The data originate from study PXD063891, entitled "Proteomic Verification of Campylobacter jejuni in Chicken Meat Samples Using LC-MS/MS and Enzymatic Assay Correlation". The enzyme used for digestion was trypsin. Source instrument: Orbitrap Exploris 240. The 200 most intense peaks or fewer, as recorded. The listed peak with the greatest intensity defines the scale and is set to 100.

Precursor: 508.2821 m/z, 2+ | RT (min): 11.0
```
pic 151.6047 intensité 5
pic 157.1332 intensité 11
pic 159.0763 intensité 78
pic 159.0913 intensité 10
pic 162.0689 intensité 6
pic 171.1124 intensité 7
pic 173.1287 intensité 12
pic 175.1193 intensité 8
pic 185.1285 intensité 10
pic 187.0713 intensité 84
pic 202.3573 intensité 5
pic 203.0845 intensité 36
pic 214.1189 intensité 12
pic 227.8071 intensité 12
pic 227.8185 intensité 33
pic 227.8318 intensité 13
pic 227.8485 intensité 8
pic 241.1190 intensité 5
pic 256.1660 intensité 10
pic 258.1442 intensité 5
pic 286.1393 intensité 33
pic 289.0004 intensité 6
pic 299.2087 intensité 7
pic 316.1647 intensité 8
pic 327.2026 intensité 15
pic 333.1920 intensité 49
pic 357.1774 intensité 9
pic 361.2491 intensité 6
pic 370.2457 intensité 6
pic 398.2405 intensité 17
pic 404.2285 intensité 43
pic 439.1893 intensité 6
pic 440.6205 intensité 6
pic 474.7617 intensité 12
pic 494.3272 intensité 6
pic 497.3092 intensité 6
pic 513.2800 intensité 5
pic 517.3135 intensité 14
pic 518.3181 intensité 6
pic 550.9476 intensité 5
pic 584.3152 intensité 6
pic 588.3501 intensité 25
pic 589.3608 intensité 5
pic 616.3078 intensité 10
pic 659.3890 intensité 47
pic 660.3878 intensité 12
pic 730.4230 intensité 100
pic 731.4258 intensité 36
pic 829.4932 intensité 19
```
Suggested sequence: DAVAAAIAWK (very high, 99%)
PTMs: none
Chemical formula: C47H74N12O13
Mass error: -0.2 ppm
Explained intensity: 72%
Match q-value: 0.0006
Observed mass: 1014.550 Da
Residues whose order the peaks leave open: D1-A2, W9-K10
Assigned peaks:
157.1332 → internal AI-CO
159.0763 → a2
159.0913 → immonium W
171.1124 → internal AV
185.1285 → internal AI
187.0713 → b2
214.1189 → internal AAA
256.1660 → internal AAI
258.1442 → a3
286.1393 → b3
316.1647 → y2-NH3
327.2026 → internal AAAI
333.1920 → y2
357.1774 → b4
404.2285 → y3
517.3135 → y4
518.3181 → y4 13C
588.3501 → y5
659.3890 → y6
660.3878 → y6 13C
730.4230 → y7
731.4258 → y7 13C
829.4932 → y8